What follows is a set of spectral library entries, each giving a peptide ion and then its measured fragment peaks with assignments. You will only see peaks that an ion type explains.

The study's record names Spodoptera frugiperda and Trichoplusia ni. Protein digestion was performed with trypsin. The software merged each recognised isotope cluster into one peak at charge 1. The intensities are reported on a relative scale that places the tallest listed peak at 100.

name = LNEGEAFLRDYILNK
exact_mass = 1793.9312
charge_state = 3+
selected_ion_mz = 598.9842
(120.081, 38) (imm F)
(129.102, 44) (y1-H2O)
(130.086, 10) (y1-NH3)
(136.076, 7) (imm Y)
(147.113, 30) (y1)
(200.141, 6) (a2)
(211.108, 13) (b2-NH3)
(228.136, 43) (b2)
(244.130, 8) (y2-NH3)
(261.155, 49) (y2)
(374.242, 14) (y3)
(397.168, 7) (b4-NH3)
(591.337, 12) (y9++)
(626.858, 15) (y10++)
(691.384, 9) (y11++)
(775.409, 7) (y13-H2O++)
(824.919, 9) (b14++)
(832.915, 9) (y14-NH3++)
(1308.641, 22) (b11)
(1438.782, 95) (y12)
(1567.836, 100) (y13)
(1681.843, 100) (y14)
Assignment confidence: 0.99

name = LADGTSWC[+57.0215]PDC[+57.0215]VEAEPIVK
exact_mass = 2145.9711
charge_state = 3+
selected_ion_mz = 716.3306
(129.102, 7) (y1-H2O)
(130.086, 6) (y1-NH3)
(133.043, 17) (imm C(cam))
(147.113, 13) (y1)
(157.134, 12) (a2)
(159.092, 11) (imm W)
(183.149, 8) (int PI-CO)
(185.092, 3) (int PD-CO)
(185.128, 7) (b2)
(211.144, 10) (int PI)
(213.087, 23) (int PD)
(246.124, 15) (int SW-CO)
(246.181, 21) (y2)
(274.121, 10) (int SW)
(298.140, 3) (int AEP)
(300.155, 3) (b3)
(310.214, 7) (int PIV)
(359.264, 3) (y3)
(373.119, 32) (int C[+57.0215]PD)
(375.169, 41) (int TSW)
(411.223, 3) (int AEPI)
(427.184, 3) (int EAEP)
(440.216, 3) (b5-H2O)
(456.319, 72) (y4)
(460.186, 2) (int C[+57.0215]VEA)
(527.245, 8) (b6-H2O)
(533.150, 7) (int C[+57.0215]PDC[+57.0215])
(567.353, 6) (y5-H2O)
(585.363, 9) (y5)
(601.230, 6) (int PDC[+57.0215]VE)
(656.399, 45) (y6)
(672.264, 3) (int PDC[+57.0215]VEA)
(713.325, 11) (b7-H2O)
(731.339, 6) (b7)
(767.429, 14) (y7-H2O)
(785.441, 100) (y7)
(873.360, 17) (b8-H2O)
(884.510, 41) (y8)
(1044.546, 29) (y9)
(1103.446, 2) (b10)
(1238.615, 4) (y11-H2O)
(1256.619, 63) (y11)
(1416.653, 13) (y12)
Assignment confidence: 0.99

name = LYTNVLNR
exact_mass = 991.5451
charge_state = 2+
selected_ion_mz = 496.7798
(136.076, 31) (imm Y)
(175.120, 5) (y1)
(216.098, 4) (int TN)
(237.123, 2) (int YT-CO)
(249.160, 36) (a2)
(265.119, 2) (int YT)
(272.136, 3) (y2-NH3)
(277.155, 10) (b2)
(289.162, 6) (y2)
(315.167, 3) (int TNV)
(378.203, 1) (b3)
(385.219, 2) (y3-NH3)
(402.247, 16) (y3)
(501.315, 12) (y4)
(598.333, 3) (y5-NH3)
(615.358, 30) (y5)
(698.396, 2) (y6-H2O)
(699.380, 5) (y6-NH3)
(716.406, 100) (y6)
(861.457, 19) (y7-H2O)
(879.470, 27) (y7)
Assignment confidence: 0.99